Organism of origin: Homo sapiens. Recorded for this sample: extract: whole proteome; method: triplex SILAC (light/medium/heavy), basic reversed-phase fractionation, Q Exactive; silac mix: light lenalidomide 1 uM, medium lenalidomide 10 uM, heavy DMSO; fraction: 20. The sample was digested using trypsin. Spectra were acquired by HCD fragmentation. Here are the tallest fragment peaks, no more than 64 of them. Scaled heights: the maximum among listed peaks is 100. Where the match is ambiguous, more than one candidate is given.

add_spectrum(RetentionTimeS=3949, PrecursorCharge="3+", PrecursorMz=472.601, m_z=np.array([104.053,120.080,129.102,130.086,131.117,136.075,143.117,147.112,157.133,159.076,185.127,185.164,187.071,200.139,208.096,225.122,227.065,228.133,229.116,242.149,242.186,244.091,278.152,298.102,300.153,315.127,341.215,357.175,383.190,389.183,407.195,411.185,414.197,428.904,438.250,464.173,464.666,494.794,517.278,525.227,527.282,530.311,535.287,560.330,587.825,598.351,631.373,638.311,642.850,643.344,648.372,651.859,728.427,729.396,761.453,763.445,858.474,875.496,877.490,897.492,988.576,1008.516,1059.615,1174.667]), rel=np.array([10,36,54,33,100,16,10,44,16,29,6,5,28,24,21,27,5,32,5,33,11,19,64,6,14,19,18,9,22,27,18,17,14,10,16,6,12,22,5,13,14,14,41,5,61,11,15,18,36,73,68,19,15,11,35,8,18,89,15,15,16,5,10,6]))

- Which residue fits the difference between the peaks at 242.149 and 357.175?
  A residue mass of 115.027, that of aspartate (D), matches the observed gap of 115.026.

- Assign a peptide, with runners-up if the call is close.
  LQDAINILKEMK - 99%

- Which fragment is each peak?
  * 147.112 = y1
* 278.152 = y2
* 407.195 = y3
* 535.287 = y4
* 648.372 = y5
* 761.453 = y6
* 875.496 = y7
* 438.250 = y7++
* 988.576 = y8
* 494.794 = y8++
* 1059.615 = y9
* 530.311 = y9++
* 587.825 = y10++
* 651.859 = y11++
* 242.149 = b2
* 357.175 = b3
* 129.102 = y1-H2O
* 130.086 = y1-NH3
* 389.183 = y3-H2O
* 517.278 = y4-H2O
* 858.474 = y7-NH3
* 642.850 = y11-H2O++
* 643.344 = y11-NH3++
* 225.122 = b2-NH3
* 411.185 = b4-NH3
* 638.311 = b6-NH3
* 157.133 = int. AI-CO
* 159.076 = int. DA-CO
* 185.127 = int. AI
* 187.071 = int. DA
* 200.139 = int. IN-CO
* 228.133 = int. IN
* 242.186 = int. LK
* 244.091 = int. QD
* 300.153 = int. DAI
* 315.127 = int. QDA
* 341.215 = int. INI
* 414.197 = int. DAIN
* 104.053 = imm(M)

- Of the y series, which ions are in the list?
  y1, y2, y3, y4, y5, y6, y7, y8, y9, y10 and y11.